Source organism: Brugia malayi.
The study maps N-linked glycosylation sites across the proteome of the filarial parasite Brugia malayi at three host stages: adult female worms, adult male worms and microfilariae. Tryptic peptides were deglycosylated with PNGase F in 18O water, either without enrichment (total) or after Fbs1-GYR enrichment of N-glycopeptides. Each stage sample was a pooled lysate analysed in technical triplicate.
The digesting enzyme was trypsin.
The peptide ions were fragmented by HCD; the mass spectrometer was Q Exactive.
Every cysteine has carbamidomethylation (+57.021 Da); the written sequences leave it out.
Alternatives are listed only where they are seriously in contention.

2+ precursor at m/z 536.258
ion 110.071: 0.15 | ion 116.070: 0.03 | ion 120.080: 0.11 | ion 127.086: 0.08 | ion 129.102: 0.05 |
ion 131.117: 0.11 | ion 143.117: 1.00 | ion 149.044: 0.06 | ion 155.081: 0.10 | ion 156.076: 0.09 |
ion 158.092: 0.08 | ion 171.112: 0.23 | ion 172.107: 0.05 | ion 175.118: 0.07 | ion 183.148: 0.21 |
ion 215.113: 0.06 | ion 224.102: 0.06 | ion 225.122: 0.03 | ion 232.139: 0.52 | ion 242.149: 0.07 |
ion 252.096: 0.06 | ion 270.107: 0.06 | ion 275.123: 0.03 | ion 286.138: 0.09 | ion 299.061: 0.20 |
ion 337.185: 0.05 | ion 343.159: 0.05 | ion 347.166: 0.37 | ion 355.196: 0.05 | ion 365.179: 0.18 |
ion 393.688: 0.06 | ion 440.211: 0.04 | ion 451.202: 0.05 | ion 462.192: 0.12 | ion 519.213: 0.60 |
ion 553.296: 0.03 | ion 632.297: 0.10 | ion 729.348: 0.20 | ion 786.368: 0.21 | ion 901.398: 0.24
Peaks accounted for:
- y1 +R, 175.118
- y2 +G, 232.139
- y3 +D, 347.166
- y4 +N(deam), 462.192
- y5 +G, 519.213
- y6 +I, 632.297
- y7 +P, 729.348
- y7^2+, 365.179
- y8 +G, 786.368
- y8^2+, 393.688
- y9 +D, 901.398
- y9^2+, 451.202
- b2 +GI, 171.112
- b3 +D, 286.138
- b4 +G, 343.159
- b5 +P, 440.211
- b6 +I, 553.296
- y1-17, 158.092
- y2-17, 215.113
- a2, 143.117
- int(GP-28), 127.086
- int(GP), 155.081
- int(DGP), 270.107
Call: GIDGPIGN(deam)DGR, very strong
PTMs: deamidation on N8
Formula: C43H70N14O18
Theoretical neutral mass: 1070.4993 Da
Protein match: Bm9021 (Bm1_13015, A0A0J9XNX4)
Species: Brugia malayi
Neutral mass: 1070.501 Da
Order not fixed by the main ion series: G1-I2